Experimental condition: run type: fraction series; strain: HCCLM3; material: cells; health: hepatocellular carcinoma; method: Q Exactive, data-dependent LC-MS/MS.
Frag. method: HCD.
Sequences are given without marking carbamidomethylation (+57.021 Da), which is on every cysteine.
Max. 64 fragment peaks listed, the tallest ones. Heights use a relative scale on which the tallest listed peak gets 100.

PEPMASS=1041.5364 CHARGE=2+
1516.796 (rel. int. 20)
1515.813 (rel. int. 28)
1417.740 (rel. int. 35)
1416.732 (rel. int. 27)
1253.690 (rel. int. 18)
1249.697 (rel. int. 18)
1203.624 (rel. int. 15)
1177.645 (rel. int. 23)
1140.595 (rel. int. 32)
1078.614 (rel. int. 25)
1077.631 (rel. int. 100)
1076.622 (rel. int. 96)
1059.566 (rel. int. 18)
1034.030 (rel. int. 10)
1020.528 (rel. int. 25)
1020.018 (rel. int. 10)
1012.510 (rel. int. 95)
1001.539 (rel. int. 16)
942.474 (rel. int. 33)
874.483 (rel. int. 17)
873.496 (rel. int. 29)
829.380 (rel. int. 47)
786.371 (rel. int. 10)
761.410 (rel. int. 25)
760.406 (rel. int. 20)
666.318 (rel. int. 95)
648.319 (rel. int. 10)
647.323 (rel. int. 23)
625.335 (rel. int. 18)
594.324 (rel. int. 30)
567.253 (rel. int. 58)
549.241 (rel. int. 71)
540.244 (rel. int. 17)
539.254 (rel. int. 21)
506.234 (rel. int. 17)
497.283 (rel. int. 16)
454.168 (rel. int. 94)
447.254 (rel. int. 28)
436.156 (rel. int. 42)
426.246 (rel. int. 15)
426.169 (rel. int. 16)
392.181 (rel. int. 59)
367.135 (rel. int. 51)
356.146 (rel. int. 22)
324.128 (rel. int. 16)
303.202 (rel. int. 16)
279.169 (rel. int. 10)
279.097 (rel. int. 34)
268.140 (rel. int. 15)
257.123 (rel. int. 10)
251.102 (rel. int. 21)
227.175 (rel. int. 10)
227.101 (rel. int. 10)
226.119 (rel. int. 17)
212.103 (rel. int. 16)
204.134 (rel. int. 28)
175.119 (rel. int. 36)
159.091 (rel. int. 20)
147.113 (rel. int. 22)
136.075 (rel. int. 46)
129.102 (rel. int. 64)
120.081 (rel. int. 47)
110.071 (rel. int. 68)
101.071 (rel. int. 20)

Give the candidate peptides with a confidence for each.
(+43.01)-GEHSIVYLKPSYAFGSVGK
Probability: 99%
Competing matches: none

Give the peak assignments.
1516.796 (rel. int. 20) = ?
1515.813 (rel. int. 28) = y_14
1417.740 (rel. int. 35) = y_13 isotope
1416.732 (rel. int. 27) = y_13
1253.690 (rel. int. 18) = y_12
1249.697 (rel. int. 18) = ?
1203.624 (rel. int. 15) = ?
1177.645 (rel. int. 23) = ?
1140.595 (rel. int. 32) = y_11
1078.614 (rel. int. 25) = ?
1077.631 (rel. int. 100) = ?
1076.622 (rel. int. 96) = ?
1059.566 (rel. int. 18) = ?
1034.030 (rel. int. 10) = ?
1020.528 (rel. int. 25) = ?
1020.018 (rel. int. 10) = ?
1012.510 (rel. int. 95) = y_10
1001.539 (rel. int. 16) = ?
942.474 (rel. int. 33) = b_8
874.483 (rel. int. 17) = ?
873.496 (rel. int. 29) = ?
829.380 (rel. int. 47) = b_7
786.371 (rel. int. 10) = ?
761.410 (rel. int. 25) = ?
760.406 (rel. int. 20) = ?
666.318 (rel. int. 95) = b_6
648.319 (rel. int. 10) = b_6-H2O
647.323 (rel. int. 23) = ?
625.335 (rel. int. 18) = ?
594.324 (rel. int. 30) = y_6
567.253 (rel. int. 58) = b_5
549.241 (rel. int. 71) = b_5-H2O
540.244 (rel. int. 17) = ?
539.254 (rel. int. 21) = a_5
506.234 (rel. int. 17) = ?
497.283 (rel. int. 16) = ?
454.168 (rel. int. 94) = b_4
447.254 (rel. int. 28) = y_5
436.156 (rel. int. 42) = b_4-H2O
426.246 (rel. int. 15) = ?
426.169 (rel. int. 16) = ?
392.181 (rel. int. 59) = ?
367.135 (rel. int. 51) = b_3
356.146 (rel. int. 22) = ?
324.128 (rel. int. 16) = ?
303.202 (rel. int. 16) = y_3
279.169 (rel. int. 10) = ?
279.097 (rel. int. 34) = ?
268.140 (rel. int. 15) = ?
257.123 (rel. int. 10) = ?
251.102 (rel. int. 21) = internal SY
227.175 (rel. int. 10) = ?
227.101 (rel. int. 10) = ?
226.119 (rel. int. 17) = ?
212.103 (rel. int. 16) = ?
204.134 (rel. int. 28) = y_2
175.119 (rel. int. 36) = ?
159.091 (rel. int. 20) = ?
147.113 (rel. int. 22) = y_1
136.075 (rel. int. 46) = immonium Y
129.102 (rel. int. 64) = y_1-H2O
120.081 (rel. int. 47) = immonium F
110.071 (rel. int. 68) = immonium H
101.071 (rel. int. 20) = ?

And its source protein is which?
Peptidyl-prolyl cis-trans isomerase FKBP4 (FKBP4, Q02790), residues 214 to 232.